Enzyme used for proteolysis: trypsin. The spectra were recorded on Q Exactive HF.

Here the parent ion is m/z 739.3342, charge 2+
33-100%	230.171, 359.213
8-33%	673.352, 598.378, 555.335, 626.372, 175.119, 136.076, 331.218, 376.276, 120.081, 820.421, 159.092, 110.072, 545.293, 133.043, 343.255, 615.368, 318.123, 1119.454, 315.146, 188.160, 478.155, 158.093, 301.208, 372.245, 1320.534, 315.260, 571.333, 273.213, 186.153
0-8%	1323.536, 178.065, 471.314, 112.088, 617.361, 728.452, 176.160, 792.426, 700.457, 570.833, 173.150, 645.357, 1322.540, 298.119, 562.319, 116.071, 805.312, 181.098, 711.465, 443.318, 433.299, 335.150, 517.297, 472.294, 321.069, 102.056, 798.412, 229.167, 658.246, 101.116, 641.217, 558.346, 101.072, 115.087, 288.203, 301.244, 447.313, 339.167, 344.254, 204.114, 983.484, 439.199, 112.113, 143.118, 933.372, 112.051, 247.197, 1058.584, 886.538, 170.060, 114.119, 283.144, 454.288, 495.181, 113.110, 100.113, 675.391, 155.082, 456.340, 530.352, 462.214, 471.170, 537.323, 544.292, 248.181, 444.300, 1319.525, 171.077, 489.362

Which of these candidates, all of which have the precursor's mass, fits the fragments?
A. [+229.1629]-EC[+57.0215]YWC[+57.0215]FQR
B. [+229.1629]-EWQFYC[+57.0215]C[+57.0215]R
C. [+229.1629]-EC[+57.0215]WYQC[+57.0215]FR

Answer: B ([+229.1629]-EWQFYC[+57.0215]C[+57.0215]R). Matches among the b and y ions: 3 for A, 12 for B and 3 for C.

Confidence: 99%
Interpreted peaks:
mz,ion
101.072,immonium Q
102.056,immonium E
112.088,immonium R-17
120.081,immonium F
133.043,immonium C(cam)
136.076,immonium Y
158.093,y1-17
159.092,immonium W
175.119,y1
230.171,intact tag
318.123,y2-17
331.218,a1
335.150,y2
359.213,b1
439.199,internal QFY
462.214,internal WQF
471.170,internal FYC[+57.0215]
478.155,y3-17
495.181,y3
517.297,a2
545.293,b2
641.217,y4-17
645.357,a3
658.246,y4
673.352,b3
792.426,a4
805.312,y5
820.421,b4
933.372,y6
983.484,b5
1119.454,y7